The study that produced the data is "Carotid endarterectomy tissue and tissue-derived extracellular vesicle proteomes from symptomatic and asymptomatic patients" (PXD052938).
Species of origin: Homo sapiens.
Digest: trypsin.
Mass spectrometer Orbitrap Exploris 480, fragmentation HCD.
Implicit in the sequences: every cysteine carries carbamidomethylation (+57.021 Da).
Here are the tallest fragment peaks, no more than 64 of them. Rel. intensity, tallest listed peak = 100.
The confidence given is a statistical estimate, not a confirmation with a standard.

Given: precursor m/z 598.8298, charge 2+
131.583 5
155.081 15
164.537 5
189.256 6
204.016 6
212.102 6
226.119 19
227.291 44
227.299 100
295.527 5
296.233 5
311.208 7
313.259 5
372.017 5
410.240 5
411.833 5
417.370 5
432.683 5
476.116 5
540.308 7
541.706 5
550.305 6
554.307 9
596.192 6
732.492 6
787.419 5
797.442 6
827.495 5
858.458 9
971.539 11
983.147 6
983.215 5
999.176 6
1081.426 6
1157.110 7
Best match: GPAPRAPLDFR - 0.30 or something unlisted - 0.70
Observed mass: 1195.645 Da
Assignments: 226.119 [b3], 155.081 [b2], 971.539 [y8], 858.458 [b9-17], 550.305 [b6]